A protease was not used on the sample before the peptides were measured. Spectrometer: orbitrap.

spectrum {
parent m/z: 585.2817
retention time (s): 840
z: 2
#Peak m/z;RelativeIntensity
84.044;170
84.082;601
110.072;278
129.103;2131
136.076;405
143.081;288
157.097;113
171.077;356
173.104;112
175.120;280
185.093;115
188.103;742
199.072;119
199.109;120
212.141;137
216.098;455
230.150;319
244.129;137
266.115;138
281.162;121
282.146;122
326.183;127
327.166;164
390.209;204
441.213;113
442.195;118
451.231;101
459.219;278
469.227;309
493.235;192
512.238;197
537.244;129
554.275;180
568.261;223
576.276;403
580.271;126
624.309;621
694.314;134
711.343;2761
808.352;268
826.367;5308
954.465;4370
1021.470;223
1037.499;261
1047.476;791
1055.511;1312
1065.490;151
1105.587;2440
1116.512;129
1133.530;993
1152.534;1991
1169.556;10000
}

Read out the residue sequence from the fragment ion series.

The precursor appears at m/z 585.2817 with charge 2+; its neutral mass is 1168.549 Da.

y ions, from the C-terminus, starting at water plus a proton (19.018):
y1 175.120: +156.102 = R
y3 390.209: +215.089 = possibly N + T, or Q + S (order not shown)
y5 624.309: +234.100 = possibly A + Y, or F + S, or H + P (order not shown)
y6 711.343: +87.034 = S
y7 826.367: +115.024 = D
y8 954.465: +128.098 = K
y9 1055.511: +101.046 = T
The whole peptide (MH+) lies 114.05 above the last y ion, matching N

The b series goes from the N-terminus, and its starting value is a proton (1.007):
b2 216.098: +215.091 = possibly N + T, or Q + S (order not shown)
b4 459.219: +243.121 = possibly D + K, or R + S (order not shown)

Putting the steps together: NTKDS<gap 234.100><gap 215.089>R. This is not a full sequence.

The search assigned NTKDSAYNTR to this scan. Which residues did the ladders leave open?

234.100 = AY (calculated 234.100)
215.089 = NT (calculated 215.091)
Its calculated mass is 1168.547 Da, and the precursor gives 1168.549.

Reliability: firm
What each peak is: {"imm K-17": 84.082, "imm Y": 136.076, "y1": 175.120, "a2": 188.103, "b2-17": 199.072, "int. TK-18": 212.141, "b2": 216.098, "int. TK": 230.150, "int. KD": 244.129, "b3-18": 326.183, "b3-17": 327.166, "y3": 390.209, "b4-18": 441.213, "b4-17": 442.195, "b4": 459.219, "y8-17^2": 469.227, "prec-18^2": 576.276, "y5": 624.309, "y6-17": 694.314, "y6": 711.343, "y7-18": 808.352, "y7": 826.367, "y8": 954.465, "y9-18": 1037.499, "y9": 1055.511, "prec": 1169.556}